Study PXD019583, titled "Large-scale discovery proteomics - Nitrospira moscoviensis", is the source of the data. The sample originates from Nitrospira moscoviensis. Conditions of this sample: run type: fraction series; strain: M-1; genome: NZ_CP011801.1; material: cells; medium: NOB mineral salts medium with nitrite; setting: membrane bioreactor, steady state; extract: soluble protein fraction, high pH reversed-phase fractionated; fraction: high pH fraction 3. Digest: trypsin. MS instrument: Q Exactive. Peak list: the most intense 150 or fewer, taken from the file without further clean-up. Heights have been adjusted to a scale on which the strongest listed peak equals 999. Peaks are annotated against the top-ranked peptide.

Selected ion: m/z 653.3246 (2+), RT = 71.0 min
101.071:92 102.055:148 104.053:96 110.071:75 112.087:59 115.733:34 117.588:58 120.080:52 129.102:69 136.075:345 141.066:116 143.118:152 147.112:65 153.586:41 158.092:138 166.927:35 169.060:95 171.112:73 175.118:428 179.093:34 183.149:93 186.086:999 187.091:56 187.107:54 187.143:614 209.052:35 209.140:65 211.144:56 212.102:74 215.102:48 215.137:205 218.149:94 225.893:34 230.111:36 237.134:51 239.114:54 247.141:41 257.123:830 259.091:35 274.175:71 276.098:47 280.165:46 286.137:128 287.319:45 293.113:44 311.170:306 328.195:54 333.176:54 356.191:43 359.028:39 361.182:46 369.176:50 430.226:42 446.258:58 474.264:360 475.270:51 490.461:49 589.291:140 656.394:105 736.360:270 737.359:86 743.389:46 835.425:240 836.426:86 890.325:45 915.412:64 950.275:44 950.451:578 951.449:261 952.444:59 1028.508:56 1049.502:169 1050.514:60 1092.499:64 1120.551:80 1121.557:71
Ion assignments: {"112.09": "immonium R-NH3", "120.08": "immonium F", "143.12": "AV-CO internal", "158.09": "a2", "169.06": "b2-NH3", "171.11": "AV internal", "175.12": "y1", "186.09": "b2", "187.09": "b2 isotope", "187.11": "VD-CO internal", "215.10": "VD internal", "239.11": "b3-H2O", "247.14": "VF internal", "257.12": "b3", "286.14": "AVD internal", "328.20": "a4", "356.19": "b4", "361.18": "y3", "474.26": "y4", "475.27": "y4 isotope", "589.29": "y5", "736.36": "y6", "737.36": "y6 isotope", "835.43": "y7", "836.43": "y7 isotope", "950.45": "y8", "951.45": "y8 isotope", "952.44": "y8 2nd isotope", "1120.55": "y10", "1121.56": "y10 isotope"}
Plausible peptides:
1. ANAVDVFDLADR, probability 99%
Bond coverage: 9 of 11; From protein: Radical SAM core domain-containing protein (NITMOv2_1729, A0A0K2GBA0); Residues: 112-123; Residues the ladder does not order: A1-N2, A10-D11